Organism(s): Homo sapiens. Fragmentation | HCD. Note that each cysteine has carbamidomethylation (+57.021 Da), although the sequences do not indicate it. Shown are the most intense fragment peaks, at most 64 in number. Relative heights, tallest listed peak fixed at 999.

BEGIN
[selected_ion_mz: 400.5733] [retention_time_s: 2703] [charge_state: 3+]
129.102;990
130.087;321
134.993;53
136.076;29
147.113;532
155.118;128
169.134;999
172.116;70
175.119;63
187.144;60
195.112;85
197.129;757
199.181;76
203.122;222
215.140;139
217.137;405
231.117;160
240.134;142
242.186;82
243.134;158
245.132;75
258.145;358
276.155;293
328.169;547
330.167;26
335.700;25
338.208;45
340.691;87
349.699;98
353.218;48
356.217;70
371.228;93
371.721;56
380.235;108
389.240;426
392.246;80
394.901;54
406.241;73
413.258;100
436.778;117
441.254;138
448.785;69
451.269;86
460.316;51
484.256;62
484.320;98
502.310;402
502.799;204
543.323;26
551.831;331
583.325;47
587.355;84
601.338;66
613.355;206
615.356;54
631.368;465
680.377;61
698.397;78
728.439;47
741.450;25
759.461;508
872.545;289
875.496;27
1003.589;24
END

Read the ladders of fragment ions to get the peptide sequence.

At charge 3+, a precursor m/z of 400.5733 gives a neutral mass of 1198.698 Da.

The y series is read from the C-terminus and starts from water plus a proton (19.018):
y1 147.113: +128.095 = K
y2 276.155: +129.042 = E
y3 389.240: +113.085 = L/I
y5 631.368: +242.128 = a gap that could be E + L/I, or K + N
y6 759.461: +128.093 = K
y7 872.545: +113.084 = L/I
y8 1003.589: +131.044 = M
End of the y ladder to MH+: 196.12 = a gap that could be P + V

Reading from the N-terminal end, the b series starts at a proton (1.007):
b2 197.129: +196.122 = a gap that could be P + V
b3 328.169: +131.040 = M
b4 441.254: +113.085 = L/I
b6 698.397: +257.143 = a gap that could be E + K, or R + T

Joining the ladders at b 698.397 and y 631.368: 129.05 = E
Joining the ladders at b 698.397 and y 389.240: 113.08 = L/I

That gives <gap 196.122>MLKELLEK; these steps do not settle the rest. L is written for L/I.

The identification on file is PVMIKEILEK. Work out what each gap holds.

The gap of 196.122 is PV, calculated 196.121.
Total: 1198.700 Da calculated, 1198.698 Da from the precursor.

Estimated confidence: near certain, 99%
Ion assignments: y1-H2O at 129.102 | y1-NH3 at 130.087 | y1 at 147.113 | a2 at 169.134 | b2 at 197.129 | int VM-CO at 203.122 | int EI-CO at 215.140 | int MI-CO at 217.137 | int VM at 231.117 | int IK at 242.186 | int EI at 243.134 | int MI at 245.132 | y2-H2O at 258.145 | y2 at 276.155 | b3 at 328.169 | int EIL-H2O at 338.208 | b6-H2O++ at 340.691 | b6++ at 349.699 | int EIL at 356.217 | y3-H2O at 371.228 | y6-NH3++ at 371.721 | y6++ at 380.235 | y3 at 389.240 | parent-NH3+++ at 394.901 | b7++ at 406.241 | a4 at 413.258 | y7++ at 436.778 | b4 at 441.254 | y9-NH3++ at 543.323 | y9++ at 551.831 | y5-H2O at 613.355 | y5 at 631.368 | b6-H2O at 680.377 | b6 at 698.397 | y6-H2O at 741.450 | y6 at 759.461 | y7 at 872.545 | y8 at 1003.589